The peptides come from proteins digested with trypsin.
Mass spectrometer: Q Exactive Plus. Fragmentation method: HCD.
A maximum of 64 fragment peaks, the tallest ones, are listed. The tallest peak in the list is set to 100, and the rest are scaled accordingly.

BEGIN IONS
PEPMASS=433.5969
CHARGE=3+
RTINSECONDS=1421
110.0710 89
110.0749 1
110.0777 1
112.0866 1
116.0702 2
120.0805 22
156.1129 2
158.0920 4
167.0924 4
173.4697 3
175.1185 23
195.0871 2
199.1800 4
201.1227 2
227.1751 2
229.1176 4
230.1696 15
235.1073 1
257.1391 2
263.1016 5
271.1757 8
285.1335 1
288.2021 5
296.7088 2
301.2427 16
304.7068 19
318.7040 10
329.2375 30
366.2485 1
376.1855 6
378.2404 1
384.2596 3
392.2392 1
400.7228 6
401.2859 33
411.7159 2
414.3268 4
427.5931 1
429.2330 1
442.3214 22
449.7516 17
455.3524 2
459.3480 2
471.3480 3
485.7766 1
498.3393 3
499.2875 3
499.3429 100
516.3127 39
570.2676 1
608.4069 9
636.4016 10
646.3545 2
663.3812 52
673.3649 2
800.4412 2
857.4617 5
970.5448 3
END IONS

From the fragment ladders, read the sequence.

Precursor neutral mass is 1297.769 Da (m/z 433.5969, charge state 3+).

The y ions, taken from the C-terminus, build up from water plus a proton (19.018):
y1 175.1185: +156.1007 = R
y2 288.2021: +113.0836 = L/I
y3 401.2859: +113.0838 = L/I
y4 516.3127: +115.0268 = D
y5 663.3812: +147.0685 = F
y6 800.4412: +137.0600 = H
y7 857.4617: +57.0205 = G
y8 970.5448: +113.0831 = L/I
From the final y ion to the whole peptide (MH+): 328.23 = V with the terminal +229.16

b ions, from the N-terminus, starting at a proton (1.007):
b1 329.2375: +328.2302 = V with the terminal +229.16
b2 442.3214: +113.0839 = L/I
b3 499.3429: +57.0215 = G
b4 636.4016: +137.0587 = H

The matching sequence is [+229.1629]-VIGHFDLIR, which has a calculated mass of 1297.771 Da. The ladders do not distinguish L from I.

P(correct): 0.99
Fragment matches:
  499.3429 b3
  110.0710 imm. H
  663.3812 y5
  516.3127 y4
  401.2859 y3
  329.2375 b1
  175.1185 y1
  120.0805 imm. F
  442.3214 b2
  449.7516 b6²⁺
  301.2427 a1
  230.1696 whole tag
  636.4016 b4
  318.7040 b4²⁺
  608.4069 a4
  271.1757 y2-NH3
  376.1855 internal FDL
  400.7228 y6²⁺
  263.1016 internal FD
  857.4617 y7
  288.2021 y2
  229.1176 internal DL
  414.3268 a2
  167.0924 internal GH-CO
  158.0920 y1-NH3
  199.1800 internal LI-CO
  471.3480 a3
  970.5448 y8
  384.2596 y3-NH3
  499.2875 y4-NH3
  800.4412 y6
  195.0871 internal GH
  257.1391 internal HF-CO
  227.1751 internal LI
  646.3545 y5-NH3
  201.1227 internal DL-CO
  429.2330 y7²⁺
  285.1335 internal HF
  235.1073 internal FD-CO
  485.7766 y8²⁺
  112.0866 imm. R-NH3
  427.5931 precursor-H2O³⁺
  392.2392 b5²⁺